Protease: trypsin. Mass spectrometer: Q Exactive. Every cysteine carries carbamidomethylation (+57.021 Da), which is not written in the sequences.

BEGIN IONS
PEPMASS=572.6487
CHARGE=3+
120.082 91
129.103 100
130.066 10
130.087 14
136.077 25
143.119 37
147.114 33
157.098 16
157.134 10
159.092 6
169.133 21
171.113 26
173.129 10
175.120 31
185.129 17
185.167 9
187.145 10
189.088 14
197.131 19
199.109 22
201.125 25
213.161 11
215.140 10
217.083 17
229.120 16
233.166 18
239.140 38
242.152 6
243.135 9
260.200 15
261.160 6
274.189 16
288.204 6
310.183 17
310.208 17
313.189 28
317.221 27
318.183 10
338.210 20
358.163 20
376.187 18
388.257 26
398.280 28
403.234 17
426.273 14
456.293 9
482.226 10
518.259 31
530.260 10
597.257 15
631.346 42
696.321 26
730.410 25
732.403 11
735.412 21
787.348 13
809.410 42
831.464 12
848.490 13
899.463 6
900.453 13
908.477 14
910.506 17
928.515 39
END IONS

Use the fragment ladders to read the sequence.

Taking the precursor at m/z 572.6487 with its charge of 3+, we get a neutral mass of 1714.924 Da.

y series, read from the C-terminus, starting from water plus a proton (19.018):
y1 175.120: +156.102 = R
y2 274.189: +99.069 = V
y3 403.234: +129.045 = E
y4 518.259: +115.025 = D
y5 631.346: +113.087 = L/I
y6 730.410: +99.064 = V
y7 831.464: +101.054 = T
y8 928.515: +97.051 = P
From the last y ion up to MH+: 787.42 = a stretch that the mass alone does not identify

b series | from N-terminus | start H+ (1.007):
b2 171.113: +170.106 = a gap that may be A + V, or G + L/I (this step gives no order)
b3 318.183: +147.070 = F

Joining the ladders at b 318.183 and y 928.515: 470.24 = a stretch that the mass alone does not identify

The steps fix [170.106 Da]F[470.24 Da]PTVLDEVR, where a mass stands for residues that they leave open. Any L could be I.

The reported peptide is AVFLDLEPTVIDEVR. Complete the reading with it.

Gap 170.106 -> AV (170.106)
Gap 470.24 -> LDLE (470.238)
Calculated mass 1714.914 Da; observed 1714.924 Da.

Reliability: confident, 99%
Annotated peaks: y1 at 175.120, y2 at 274.189, y3 at 403.234, y4 at 518.259, y5 at 631.346, y6 at 730.410, y7 at 831.464, y8 at 928.515, b2 at 171.113, b3 at 318.183, y8-H2O at 910.506, a2 at 143.119, internal DLE at 358.163, internal FLD at 376.187, imm(F) at 120.082